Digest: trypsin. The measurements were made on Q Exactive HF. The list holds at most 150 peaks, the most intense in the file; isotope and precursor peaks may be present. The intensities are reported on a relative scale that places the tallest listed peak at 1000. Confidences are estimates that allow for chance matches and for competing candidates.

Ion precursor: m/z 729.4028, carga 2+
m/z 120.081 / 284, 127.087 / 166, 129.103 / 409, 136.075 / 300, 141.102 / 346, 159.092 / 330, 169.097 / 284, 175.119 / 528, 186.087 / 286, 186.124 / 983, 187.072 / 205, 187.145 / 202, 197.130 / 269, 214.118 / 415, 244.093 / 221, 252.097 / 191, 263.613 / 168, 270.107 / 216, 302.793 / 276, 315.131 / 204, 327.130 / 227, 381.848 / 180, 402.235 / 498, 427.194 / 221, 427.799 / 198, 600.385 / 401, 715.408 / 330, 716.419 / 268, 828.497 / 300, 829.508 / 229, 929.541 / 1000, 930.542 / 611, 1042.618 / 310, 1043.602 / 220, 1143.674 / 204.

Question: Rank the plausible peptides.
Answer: {"AGGETLTLDQLALR": "99%"}

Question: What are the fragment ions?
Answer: y1 at 175.119, b3 at 186.087, internal GGE at 244.093, b4 at 315.131, y5 at 600.385, y6 at 715.408, y7 at 828.497, y7 M+1 at 829.508, y8 at 929.541, y8 M+1 at 930.542, y9 at 1042.618, y10 at 1143.674

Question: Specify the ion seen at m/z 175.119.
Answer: The peak at m/z 175.119 comes from y1, that is, the last residue (R), charge 1+.

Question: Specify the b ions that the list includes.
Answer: b3 and b4.

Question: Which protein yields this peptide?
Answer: 60S ribosomal protein L18-B (Aud_000747, A0A8H3PE61, Aspergillus udagawae), residues 115 to 128 (shared; other genes: 3).

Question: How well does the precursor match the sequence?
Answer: Calculated m/z 729.4016 implies an error of +1.7 ppm.